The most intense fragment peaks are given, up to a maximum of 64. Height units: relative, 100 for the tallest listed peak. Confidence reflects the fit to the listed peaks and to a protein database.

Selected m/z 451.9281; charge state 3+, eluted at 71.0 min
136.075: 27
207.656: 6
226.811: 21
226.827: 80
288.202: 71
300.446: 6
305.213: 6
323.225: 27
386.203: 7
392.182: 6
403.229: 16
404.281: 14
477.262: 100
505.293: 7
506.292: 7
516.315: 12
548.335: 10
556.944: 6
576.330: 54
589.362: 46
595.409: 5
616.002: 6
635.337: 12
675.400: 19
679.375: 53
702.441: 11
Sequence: [TMTpro]-GDVVYLDLR [secure, 99%]
Modifications: a TMTpro tag on the N-terminus | Elemental formula: C55[13C]7H101N13[15N]2O18 | Calculated mass: 1352.7625 Da | Intensity explained: 60% | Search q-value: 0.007 | Residues whose order the peaks leave open: G1-D2, L8-R9
Explained peaks:
136.075: 27 (Imm-Y)
207.656: 6 (unassigned)
226.811: 21 (unassigned)
226.827: 80 (unassigned)
288.202: 71 (y2)
300.446: 6 (unassigned)
305.213: 6 (whole tag)
323.225: 27 (unassigned)
386.203: 7 (y3-NH3)
392.182: 6 (int(YLD))
403.229: 16 (y3)
404.281: 14 (unassigned)
477.262: 100 (b2)
505.293: 7 (unassigned)
506.292: 7 (unassigned)
516.315: 12 (y4)
548.335: 10 (a3)
556.944: 6 (unassigned)
576.330: 54 (b3)
589.362: 46 (unassigned)
595.409: 5 (unassigned)
616.002: 6 (unassigned)
635.337: 12 (unassigned)
675.400: 19 (b4)
679.375: 53 (y5)
702.441: 11 (unassigned)

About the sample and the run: Protein cleavage by trypsin. Acquired on Orbitrap Fusion Lumos.